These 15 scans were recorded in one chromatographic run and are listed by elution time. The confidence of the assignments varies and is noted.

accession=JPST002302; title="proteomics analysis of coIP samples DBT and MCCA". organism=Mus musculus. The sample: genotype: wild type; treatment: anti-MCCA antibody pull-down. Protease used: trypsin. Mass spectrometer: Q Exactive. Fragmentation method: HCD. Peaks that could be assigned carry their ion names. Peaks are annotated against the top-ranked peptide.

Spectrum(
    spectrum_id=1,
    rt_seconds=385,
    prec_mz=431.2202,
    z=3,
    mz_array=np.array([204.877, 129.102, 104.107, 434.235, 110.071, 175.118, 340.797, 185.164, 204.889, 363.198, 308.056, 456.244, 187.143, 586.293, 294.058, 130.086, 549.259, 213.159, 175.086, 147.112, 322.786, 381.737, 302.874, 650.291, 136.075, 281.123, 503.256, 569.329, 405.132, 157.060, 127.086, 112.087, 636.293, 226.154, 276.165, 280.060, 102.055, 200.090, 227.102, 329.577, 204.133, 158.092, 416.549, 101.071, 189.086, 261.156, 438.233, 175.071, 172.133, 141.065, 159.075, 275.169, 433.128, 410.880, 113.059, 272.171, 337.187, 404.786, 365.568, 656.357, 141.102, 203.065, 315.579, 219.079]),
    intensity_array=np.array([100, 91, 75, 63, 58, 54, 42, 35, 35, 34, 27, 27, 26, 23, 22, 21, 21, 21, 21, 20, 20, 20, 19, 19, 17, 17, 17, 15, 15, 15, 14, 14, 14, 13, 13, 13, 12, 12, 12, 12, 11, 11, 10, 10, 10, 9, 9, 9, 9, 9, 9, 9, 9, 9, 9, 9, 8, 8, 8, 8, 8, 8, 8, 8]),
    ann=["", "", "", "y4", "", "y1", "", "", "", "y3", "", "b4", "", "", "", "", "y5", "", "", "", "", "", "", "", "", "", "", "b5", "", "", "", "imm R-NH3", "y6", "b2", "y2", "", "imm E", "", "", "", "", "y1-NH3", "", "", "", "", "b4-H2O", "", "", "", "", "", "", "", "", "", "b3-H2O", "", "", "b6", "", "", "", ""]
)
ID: KPETLSSDASTR
Confidence: almost certain
Molecular formula: C52H90N16O22
Error: -2.2 ppm
Termini: one end was not made by the enzyme

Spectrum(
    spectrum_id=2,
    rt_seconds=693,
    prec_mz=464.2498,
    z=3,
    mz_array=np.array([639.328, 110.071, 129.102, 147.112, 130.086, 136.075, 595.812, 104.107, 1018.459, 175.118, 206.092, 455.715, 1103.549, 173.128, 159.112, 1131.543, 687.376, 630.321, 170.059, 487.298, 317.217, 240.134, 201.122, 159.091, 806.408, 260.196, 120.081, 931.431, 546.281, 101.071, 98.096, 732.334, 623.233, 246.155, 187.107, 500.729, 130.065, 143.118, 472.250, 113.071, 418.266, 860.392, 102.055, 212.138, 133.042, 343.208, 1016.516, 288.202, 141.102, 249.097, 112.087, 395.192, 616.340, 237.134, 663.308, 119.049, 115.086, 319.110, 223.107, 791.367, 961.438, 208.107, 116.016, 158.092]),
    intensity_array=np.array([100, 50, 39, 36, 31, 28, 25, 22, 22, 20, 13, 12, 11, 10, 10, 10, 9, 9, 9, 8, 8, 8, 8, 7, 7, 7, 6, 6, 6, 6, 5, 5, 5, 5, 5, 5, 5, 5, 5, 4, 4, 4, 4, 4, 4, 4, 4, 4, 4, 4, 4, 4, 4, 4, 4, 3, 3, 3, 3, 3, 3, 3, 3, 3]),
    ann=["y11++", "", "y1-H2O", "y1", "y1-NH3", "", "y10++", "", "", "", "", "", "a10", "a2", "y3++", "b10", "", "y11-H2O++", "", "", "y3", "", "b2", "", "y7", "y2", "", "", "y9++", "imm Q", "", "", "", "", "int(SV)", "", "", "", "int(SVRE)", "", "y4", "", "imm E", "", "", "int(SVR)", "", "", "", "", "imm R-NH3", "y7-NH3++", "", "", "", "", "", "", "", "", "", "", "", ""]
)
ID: ISVREP(ox)M(ox)QTGIK
Confidence: more likely than not

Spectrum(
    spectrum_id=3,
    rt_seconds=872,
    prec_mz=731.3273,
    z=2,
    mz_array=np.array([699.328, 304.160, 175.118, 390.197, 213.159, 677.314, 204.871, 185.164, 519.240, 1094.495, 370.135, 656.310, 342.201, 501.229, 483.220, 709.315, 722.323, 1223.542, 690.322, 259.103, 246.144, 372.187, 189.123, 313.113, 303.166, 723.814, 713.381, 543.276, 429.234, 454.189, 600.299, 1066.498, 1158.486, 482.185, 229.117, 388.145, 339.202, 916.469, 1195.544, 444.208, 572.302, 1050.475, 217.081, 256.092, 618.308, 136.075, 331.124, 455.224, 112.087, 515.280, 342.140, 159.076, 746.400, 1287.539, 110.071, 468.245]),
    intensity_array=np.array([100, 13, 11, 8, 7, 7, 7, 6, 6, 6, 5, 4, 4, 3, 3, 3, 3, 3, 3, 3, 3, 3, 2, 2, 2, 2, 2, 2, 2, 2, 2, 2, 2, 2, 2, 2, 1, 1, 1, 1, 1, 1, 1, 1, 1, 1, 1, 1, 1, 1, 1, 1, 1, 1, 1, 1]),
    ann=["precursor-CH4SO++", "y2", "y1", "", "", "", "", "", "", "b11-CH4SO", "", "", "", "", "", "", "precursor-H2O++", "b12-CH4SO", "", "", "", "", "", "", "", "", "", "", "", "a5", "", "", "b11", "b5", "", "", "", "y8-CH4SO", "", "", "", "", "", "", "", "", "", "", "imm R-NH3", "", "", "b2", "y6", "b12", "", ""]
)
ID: TGTAEM(ox)SSILEER + a sodium ion in place of a proton (+21.982 Da) (site open)
Confidence: less likely

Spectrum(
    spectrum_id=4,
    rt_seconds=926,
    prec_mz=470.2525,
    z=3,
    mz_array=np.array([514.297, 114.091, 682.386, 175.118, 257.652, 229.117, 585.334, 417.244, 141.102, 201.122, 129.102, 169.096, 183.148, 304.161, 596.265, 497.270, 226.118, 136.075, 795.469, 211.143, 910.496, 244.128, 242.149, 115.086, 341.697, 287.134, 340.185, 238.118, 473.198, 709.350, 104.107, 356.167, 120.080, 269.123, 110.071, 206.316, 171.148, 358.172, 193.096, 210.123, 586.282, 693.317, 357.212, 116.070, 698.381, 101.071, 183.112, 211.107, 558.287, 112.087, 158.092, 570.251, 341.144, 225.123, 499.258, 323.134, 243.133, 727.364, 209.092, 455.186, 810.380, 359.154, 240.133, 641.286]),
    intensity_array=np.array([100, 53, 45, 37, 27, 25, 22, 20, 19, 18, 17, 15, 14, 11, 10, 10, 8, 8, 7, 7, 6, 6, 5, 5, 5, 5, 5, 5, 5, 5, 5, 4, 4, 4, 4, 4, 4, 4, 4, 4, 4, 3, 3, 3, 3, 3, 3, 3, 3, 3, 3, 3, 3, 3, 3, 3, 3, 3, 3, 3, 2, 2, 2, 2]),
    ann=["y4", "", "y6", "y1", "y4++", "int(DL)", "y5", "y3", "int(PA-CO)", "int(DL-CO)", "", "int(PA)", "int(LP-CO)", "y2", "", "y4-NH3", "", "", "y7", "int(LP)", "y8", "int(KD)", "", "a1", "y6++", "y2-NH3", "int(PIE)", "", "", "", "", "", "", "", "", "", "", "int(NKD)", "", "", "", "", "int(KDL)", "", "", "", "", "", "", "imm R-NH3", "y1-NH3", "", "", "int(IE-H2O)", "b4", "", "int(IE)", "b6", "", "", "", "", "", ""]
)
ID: (carb)-VNNKDLPAPIER
Confidence: more likely than not
Other possibilities: VNNK(carb)DLPAPIER [less likely]
The fragments leave the site open.

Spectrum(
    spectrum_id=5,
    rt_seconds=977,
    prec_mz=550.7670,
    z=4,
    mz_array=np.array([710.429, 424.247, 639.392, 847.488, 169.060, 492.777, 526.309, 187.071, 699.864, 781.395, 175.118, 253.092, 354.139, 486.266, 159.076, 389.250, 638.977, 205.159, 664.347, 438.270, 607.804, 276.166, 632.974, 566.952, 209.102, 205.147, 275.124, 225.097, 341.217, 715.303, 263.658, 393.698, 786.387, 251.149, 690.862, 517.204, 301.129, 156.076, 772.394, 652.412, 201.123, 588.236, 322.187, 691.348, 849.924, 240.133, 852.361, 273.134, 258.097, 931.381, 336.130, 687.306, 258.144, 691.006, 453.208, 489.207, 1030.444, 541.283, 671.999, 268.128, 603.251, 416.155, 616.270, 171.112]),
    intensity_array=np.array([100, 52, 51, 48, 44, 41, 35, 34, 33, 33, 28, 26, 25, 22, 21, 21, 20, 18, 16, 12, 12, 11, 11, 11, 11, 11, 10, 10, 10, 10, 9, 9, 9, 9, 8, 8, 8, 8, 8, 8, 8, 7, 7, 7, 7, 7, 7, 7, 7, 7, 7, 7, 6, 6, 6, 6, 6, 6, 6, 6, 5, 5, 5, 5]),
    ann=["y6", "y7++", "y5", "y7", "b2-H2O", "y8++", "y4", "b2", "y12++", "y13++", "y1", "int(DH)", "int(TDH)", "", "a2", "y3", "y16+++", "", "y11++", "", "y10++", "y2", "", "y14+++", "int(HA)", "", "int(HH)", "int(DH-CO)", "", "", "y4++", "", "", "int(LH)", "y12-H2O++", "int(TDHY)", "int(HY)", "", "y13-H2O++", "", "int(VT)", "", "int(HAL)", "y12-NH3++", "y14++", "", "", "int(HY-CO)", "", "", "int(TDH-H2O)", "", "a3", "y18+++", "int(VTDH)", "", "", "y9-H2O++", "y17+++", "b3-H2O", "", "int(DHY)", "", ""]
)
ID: (ac)-SGVTDHYALDDHHALHLTR
Confidence: highly likely
Molecular formula: C95H142N30O31
Error: -3.1 ppm

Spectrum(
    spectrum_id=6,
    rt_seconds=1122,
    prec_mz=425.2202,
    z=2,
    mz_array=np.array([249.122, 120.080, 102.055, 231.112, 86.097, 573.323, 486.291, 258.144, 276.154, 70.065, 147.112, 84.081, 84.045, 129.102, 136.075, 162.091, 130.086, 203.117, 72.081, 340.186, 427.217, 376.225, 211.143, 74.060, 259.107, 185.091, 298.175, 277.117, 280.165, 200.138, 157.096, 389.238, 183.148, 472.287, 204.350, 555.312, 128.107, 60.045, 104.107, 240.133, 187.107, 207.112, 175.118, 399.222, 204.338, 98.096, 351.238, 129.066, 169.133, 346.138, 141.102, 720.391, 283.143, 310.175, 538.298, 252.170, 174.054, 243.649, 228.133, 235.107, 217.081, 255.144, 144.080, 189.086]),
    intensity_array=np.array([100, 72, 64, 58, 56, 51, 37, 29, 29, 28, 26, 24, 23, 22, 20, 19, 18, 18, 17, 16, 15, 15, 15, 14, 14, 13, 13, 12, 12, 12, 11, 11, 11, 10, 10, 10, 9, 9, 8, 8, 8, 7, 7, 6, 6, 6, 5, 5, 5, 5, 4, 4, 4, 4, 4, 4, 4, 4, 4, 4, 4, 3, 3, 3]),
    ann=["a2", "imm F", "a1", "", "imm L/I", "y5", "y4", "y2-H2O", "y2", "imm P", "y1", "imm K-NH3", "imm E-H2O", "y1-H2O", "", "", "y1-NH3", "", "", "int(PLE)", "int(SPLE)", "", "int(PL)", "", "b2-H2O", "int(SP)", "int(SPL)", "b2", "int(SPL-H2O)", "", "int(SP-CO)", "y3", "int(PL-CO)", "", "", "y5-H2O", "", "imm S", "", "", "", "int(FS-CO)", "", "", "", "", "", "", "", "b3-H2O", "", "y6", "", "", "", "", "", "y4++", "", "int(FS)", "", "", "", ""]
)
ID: (ac)-SFSPLEK
Confidence: highly likely
Molecular formula: C39H60N8O13
Error: -2.5 ppm

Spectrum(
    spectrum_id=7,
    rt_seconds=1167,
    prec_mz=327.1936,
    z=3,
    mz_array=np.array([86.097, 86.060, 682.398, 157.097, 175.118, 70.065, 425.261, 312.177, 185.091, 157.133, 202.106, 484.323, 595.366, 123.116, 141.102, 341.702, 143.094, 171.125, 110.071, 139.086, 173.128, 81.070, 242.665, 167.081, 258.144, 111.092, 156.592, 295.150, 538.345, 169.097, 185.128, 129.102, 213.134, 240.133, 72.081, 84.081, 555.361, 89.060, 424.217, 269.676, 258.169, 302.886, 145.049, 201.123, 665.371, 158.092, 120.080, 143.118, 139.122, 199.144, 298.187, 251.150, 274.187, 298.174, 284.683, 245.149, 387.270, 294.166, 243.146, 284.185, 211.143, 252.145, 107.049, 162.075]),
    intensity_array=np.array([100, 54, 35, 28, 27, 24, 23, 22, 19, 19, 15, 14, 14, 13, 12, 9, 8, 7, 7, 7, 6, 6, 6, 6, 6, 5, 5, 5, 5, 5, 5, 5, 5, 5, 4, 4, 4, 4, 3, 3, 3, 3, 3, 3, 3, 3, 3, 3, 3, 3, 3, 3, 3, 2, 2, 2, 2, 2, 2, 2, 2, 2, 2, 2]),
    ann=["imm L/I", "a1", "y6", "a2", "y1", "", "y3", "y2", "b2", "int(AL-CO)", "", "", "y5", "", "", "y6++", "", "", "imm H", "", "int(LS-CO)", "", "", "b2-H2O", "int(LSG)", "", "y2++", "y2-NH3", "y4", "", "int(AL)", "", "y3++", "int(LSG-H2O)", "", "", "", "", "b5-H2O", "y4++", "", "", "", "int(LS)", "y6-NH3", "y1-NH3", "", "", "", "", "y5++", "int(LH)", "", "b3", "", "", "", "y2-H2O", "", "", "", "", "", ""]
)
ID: (ac)-AALSGLLHR
Confidence: highly likely
Molecular formula: C43H74N14O12
Error: -2.1 ppm

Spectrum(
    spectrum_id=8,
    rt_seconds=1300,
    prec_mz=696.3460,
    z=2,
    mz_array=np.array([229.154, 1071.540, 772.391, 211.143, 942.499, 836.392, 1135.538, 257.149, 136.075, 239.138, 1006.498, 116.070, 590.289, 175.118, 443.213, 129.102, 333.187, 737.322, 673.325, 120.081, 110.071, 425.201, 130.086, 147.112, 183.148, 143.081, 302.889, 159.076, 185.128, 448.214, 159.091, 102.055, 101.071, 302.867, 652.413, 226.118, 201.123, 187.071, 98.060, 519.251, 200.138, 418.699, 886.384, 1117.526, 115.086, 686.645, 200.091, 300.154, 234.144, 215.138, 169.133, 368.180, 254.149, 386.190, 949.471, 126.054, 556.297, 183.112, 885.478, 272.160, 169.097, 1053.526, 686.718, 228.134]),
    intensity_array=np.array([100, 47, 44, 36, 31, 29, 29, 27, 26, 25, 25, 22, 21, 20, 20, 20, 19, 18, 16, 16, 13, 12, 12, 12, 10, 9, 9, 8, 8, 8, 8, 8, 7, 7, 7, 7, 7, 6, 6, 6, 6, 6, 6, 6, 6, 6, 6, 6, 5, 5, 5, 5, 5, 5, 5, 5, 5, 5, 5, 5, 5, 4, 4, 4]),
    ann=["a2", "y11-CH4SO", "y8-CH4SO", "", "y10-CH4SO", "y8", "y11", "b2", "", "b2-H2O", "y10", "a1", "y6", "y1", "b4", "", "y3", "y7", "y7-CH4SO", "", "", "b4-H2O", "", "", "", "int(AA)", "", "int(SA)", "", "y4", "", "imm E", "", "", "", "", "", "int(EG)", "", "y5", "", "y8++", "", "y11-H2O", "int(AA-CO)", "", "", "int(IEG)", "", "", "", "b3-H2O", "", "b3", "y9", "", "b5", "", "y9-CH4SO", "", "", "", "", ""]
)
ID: (ac)-TIEGIVM(ox)AADSAR
Confidence: about even

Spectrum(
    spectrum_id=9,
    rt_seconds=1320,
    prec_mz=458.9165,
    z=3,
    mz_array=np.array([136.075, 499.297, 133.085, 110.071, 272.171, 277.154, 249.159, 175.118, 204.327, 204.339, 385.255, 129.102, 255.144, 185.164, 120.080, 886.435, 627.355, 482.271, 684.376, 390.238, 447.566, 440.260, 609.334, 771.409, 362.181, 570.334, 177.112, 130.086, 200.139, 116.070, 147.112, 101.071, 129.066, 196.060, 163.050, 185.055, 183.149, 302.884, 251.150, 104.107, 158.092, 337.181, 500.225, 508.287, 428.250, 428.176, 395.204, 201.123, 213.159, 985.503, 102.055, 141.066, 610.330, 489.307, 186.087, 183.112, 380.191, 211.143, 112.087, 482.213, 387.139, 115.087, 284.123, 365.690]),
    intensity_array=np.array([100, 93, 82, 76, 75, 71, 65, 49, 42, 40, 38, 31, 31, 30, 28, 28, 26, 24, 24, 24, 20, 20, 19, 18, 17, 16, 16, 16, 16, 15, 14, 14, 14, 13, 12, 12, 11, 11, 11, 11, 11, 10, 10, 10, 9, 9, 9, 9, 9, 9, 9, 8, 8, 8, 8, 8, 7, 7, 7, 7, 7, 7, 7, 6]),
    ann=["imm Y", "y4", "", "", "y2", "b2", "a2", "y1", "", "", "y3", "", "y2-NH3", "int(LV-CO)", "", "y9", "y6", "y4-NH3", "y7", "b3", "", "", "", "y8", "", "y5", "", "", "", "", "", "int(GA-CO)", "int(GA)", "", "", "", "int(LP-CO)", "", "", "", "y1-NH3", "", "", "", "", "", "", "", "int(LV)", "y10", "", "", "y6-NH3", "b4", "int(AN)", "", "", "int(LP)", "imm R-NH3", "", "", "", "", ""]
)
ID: IYLVDSGGANLPR
Confidence: almost certain
Molecular formula: C61H99N17O19
Error: -1.9 ppm
Termini: one end was not made by the enzyme

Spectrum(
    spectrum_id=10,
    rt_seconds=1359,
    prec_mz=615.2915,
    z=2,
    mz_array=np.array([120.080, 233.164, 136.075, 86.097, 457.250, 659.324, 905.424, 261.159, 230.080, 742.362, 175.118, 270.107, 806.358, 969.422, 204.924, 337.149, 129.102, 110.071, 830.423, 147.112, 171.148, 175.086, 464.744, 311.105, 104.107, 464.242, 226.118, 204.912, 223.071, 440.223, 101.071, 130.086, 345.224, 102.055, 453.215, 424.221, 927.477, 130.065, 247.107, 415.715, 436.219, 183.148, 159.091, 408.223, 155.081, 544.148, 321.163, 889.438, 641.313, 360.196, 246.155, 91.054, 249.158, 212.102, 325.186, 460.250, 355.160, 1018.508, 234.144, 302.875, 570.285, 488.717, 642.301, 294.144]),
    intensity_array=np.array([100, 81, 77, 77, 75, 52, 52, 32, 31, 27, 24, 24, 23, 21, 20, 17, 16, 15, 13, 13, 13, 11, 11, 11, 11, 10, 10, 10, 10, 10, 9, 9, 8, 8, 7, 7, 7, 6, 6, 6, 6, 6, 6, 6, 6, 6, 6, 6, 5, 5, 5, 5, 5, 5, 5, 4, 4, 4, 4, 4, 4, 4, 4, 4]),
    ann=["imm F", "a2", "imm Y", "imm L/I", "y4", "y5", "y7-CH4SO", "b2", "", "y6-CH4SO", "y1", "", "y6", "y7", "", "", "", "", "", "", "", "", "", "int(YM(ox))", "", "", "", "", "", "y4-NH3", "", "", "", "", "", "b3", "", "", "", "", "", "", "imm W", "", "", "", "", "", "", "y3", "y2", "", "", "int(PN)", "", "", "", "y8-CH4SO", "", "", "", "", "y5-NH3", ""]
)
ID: FLYM(ox)W(ox)PNAR
Confidence: more likely than not

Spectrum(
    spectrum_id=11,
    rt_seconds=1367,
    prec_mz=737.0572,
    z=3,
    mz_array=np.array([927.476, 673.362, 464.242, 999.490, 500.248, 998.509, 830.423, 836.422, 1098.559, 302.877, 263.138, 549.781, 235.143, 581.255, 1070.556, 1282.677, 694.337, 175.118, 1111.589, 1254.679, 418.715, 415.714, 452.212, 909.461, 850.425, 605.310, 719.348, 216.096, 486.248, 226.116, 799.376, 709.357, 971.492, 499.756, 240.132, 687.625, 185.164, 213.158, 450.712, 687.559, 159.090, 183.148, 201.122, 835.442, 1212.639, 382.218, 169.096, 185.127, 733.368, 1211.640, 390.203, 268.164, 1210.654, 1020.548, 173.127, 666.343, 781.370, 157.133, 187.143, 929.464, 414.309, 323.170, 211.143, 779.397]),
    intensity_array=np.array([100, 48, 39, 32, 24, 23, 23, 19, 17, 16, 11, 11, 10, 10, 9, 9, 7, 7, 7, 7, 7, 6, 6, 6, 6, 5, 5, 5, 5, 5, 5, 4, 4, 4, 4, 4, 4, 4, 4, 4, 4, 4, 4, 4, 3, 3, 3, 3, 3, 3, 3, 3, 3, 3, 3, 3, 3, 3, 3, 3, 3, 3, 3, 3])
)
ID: no confident match

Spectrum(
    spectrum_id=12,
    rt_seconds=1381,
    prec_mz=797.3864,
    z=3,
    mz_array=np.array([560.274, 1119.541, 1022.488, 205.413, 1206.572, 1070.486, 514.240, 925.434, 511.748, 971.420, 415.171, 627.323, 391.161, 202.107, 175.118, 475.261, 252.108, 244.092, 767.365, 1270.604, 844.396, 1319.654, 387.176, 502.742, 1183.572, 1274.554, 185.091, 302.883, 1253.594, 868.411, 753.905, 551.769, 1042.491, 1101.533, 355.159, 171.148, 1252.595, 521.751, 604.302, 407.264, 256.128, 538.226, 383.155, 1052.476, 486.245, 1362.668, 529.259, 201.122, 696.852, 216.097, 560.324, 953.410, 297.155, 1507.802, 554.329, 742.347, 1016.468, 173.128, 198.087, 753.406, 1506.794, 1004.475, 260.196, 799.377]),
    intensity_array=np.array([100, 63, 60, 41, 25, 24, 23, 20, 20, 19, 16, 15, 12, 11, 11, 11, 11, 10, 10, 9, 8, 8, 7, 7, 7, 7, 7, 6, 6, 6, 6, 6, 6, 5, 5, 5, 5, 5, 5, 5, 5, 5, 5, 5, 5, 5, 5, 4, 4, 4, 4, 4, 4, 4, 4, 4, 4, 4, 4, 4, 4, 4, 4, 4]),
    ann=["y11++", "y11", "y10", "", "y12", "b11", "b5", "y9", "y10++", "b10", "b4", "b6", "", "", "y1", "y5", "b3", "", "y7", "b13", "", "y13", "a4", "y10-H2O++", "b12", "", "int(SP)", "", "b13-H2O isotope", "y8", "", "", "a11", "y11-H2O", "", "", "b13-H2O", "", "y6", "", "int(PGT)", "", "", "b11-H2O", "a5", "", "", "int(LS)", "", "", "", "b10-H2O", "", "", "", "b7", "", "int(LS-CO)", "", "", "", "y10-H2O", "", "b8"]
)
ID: GGHYVLN(deam)GDGVLSPPGTYEAAGTR via the M+1 peak
Confidence: highly likely
Molecular formula: C104H157N29O36

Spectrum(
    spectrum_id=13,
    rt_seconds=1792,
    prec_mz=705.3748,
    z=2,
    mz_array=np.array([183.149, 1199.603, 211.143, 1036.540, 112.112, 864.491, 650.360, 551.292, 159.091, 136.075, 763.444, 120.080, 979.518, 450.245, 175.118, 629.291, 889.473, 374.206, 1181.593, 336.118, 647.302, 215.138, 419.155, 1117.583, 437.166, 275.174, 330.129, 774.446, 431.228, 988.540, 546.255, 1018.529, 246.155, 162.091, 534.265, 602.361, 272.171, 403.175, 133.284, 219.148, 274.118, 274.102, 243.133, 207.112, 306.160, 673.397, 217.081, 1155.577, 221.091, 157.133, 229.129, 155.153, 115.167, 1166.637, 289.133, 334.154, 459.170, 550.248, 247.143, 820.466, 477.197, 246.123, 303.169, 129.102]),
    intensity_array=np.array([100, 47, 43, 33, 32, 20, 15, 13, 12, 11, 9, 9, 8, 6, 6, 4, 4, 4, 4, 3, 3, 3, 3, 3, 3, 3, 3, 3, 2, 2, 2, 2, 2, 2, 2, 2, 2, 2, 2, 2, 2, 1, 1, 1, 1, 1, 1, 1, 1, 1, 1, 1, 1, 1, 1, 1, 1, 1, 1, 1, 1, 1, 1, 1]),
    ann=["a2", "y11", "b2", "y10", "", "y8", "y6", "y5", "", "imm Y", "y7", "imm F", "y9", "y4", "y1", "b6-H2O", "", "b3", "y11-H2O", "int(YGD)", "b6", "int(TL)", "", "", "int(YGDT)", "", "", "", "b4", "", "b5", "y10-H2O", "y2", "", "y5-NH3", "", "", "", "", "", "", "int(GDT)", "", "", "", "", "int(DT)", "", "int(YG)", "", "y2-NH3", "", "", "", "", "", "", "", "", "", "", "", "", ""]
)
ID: (+26)-ALYGDTLVTGFAR
Confidence: more likely than not

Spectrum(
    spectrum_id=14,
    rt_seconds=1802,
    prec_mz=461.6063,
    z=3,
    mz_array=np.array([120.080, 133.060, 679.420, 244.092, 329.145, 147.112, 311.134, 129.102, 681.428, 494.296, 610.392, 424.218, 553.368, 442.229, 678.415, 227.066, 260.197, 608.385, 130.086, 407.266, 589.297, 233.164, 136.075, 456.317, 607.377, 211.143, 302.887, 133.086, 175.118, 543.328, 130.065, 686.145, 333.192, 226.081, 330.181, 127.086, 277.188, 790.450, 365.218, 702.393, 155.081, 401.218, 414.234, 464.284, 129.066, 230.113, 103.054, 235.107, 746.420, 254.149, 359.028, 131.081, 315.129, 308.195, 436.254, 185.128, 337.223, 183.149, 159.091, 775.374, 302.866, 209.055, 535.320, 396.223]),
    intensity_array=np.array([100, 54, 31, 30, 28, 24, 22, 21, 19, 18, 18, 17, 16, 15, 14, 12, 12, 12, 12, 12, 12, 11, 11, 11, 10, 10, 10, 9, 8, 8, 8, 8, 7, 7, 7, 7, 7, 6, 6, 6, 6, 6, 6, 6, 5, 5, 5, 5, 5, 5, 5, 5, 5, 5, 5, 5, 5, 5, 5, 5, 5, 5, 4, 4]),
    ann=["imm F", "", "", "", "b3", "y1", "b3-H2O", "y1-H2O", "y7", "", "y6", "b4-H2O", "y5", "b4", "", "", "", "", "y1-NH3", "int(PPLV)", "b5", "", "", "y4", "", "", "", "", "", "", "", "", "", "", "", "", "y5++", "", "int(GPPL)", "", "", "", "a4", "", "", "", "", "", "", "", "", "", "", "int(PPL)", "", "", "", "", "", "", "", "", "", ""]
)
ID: (ac)-QGTIFLAGPPLVK
Confidence: highly likely
Molecular formula: C66H107N15O17
Error: +0.1 ppm

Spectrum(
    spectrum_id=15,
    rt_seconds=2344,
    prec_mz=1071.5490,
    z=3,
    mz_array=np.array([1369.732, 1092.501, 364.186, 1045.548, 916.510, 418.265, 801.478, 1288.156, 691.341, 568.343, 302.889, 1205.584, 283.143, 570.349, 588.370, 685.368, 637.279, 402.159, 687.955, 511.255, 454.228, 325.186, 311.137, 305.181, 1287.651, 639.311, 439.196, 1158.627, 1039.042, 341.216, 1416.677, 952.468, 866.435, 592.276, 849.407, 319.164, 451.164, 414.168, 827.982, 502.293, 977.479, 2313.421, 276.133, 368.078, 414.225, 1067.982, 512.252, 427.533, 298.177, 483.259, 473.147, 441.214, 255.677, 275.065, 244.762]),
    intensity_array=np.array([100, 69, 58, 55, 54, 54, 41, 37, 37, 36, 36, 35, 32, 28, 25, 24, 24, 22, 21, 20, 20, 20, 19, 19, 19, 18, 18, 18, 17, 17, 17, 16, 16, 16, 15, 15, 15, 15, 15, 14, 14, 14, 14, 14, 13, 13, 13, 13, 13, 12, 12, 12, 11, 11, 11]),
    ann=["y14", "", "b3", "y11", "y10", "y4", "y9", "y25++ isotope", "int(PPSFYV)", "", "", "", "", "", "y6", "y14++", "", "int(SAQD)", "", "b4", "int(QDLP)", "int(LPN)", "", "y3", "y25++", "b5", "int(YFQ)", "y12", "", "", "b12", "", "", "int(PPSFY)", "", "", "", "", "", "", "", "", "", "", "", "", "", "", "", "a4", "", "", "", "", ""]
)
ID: SIYFQPPSFYVSAQDLPNIEN(deam)GGVAVLTGK
Confidence: highly likely
Molecular formula: C148H222N34O46
Error: +5.4 ppm